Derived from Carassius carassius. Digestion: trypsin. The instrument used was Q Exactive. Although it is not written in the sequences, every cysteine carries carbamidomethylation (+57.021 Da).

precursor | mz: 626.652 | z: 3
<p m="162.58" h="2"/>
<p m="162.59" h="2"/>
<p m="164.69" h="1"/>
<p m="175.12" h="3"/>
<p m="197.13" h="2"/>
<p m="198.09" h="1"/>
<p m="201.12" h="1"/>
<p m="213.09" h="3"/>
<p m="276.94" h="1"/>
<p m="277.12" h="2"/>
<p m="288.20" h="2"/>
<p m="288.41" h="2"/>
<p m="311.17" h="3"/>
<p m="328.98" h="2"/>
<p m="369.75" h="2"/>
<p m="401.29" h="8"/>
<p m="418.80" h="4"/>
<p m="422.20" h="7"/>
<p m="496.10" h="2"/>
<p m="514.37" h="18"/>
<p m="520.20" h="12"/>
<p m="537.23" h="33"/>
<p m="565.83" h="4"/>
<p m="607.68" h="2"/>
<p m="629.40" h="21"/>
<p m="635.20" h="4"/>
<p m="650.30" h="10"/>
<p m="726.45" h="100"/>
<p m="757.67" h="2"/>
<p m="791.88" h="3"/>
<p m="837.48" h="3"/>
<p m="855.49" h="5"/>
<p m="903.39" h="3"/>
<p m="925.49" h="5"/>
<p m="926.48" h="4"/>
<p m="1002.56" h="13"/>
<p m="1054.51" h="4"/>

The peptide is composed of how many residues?
Number of residues: 15.

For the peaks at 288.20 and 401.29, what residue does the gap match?
Delta = 113.09; match: leucine or isoleucine (L/I) (residue mass 113.08).

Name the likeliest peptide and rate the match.
(pyro)-QIS(ph)QDIKFEPDILLR
Match confidence: firm

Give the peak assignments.
175.12 = y1 +R, 288.20 = y2 +L, 401.29 = y3 +L, 514.37 = y4 +I, 629.40 = y5 +D, 726.45 = y6 +P, 855.49 = y7 +E, 1002.56 = y8 +F, 565.83 = y9(2+) +K, 635.20 = b5, 837.48 = y7-H2O, 422.20 = b4-H3PO4, 537.23 = b5-H3PO4, 1054.51 = b9-H3PO4, 197.13 = a2, 213.09 = int(PD), 277.12 = int(FE)

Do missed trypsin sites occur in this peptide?
Cleavage was missed after K7, for a total of 1.